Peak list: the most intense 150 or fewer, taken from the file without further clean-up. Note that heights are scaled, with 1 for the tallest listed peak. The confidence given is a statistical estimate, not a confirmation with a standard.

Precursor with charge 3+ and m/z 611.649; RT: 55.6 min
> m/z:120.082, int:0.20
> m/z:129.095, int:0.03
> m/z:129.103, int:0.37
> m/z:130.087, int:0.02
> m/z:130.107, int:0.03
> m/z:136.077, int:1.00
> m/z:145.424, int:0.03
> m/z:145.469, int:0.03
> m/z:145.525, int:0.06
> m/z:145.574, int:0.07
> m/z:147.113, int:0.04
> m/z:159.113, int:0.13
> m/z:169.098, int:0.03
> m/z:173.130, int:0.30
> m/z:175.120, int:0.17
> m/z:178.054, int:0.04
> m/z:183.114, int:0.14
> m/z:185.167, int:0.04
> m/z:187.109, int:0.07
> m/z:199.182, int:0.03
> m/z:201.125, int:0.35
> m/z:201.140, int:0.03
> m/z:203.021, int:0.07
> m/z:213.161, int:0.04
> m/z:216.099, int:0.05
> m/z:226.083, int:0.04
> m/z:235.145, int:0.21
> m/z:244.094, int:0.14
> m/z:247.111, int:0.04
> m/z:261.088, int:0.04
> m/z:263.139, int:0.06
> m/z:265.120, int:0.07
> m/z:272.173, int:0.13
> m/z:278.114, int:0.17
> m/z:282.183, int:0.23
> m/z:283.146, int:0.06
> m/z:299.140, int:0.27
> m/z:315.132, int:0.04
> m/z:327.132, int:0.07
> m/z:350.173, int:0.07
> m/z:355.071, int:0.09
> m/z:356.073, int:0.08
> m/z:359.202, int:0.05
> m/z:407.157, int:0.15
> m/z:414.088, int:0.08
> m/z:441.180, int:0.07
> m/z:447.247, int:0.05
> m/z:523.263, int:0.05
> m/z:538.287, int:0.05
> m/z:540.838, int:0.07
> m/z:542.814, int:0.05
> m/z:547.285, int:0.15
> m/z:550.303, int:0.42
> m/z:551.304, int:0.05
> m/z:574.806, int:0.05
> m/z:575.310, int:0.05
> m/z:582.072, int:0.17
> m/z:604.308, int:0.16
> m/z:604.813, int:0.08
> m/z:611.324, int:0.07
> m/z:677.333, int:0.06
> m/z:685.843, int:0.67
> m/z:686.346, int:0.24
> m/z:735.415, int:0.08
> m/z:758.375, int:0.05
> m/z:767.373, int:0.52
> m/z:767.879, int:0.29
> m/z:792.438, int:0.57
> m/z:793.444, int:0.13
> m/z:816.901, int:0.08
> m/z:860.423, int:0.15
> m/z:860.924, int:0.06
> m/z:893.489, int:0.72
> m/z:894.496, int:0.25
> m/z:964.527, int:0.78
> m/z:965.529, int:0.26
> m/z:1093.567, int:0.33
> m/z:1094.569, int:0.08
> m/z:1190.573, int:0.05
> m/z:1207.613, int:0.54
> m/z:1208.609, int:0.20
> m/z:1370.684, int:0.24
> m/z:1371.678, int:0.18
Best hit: no peptide assigned
Neutral mass: 1831.925 Da

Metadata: Organism: Homo sapiens. The digest was prepared with trypsin. MS instrument: Q Exactive HF | fragmentation: HCD.